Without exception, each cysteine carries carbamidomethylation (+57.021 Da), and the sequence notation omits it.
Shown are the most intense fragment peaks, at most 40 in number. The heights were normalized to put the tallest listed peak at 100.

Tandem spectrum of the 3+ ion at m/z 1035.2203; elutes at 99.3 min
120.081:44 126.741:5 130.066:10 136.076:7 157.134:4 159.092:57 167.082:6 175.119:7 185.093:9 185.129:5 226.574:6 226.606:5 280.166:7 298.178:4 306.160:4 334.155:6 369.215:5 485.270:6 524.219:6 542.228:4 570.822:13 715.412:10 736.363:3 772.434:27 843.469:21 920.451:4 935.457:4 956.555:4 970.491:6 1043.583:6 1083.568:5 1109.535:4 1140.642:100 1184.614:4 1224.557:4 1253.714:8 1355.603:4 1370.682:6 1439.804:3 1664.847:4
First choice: ALSNVADEGLLTEGFFWIPSLAGPTTVAAR
Confidence: 0.99
PTMs: none
Precursor error: +11.7 ppm
Intensity explained: 84%
Bond coverage: 15 of 29
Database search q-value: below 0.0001
Stretches of unproven order: A1-L2, S3-V5, A6-L10, E13-G14, P24-A29
Ions assigned:
- 120.081: Imm-F
- 157.134: a2
- 159.092: Imm-W
- 167.082: int. PS-18
- 175.119: y1
- 185.093: int. PS
- 185.129: b2
- 280.166: int. IPS-18
- 298.178: int. IPS
- 306.160: int. FW-28
- 334.155: int. FW
- 369.215: int. PSLA
- 485.270: b5
- 570.822: y12^2+
- 715.412: y7
- 772.434: y8
- 843.469: y9
- 956.555: y10
- 970.491: b10
- 1043.583: y11
- 1083.568: b11
- 1140.642: y12
- 1184.614: b12
- 1253.714: y13
- 1370.682: b14
- 1439.804: y14

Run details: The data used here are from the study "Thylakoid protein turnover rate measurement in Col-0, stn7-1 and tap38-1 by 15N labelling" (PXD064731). Taxon: Arabidopsis thaliana. Experimental condition: strain: Col-0; genotype: wild type; treatment: 15N metabolic labelling. The protease here was trypsin. The measurements used Orbitrap Exploris 240 as the mass spectrometer and HCD for fragmentation.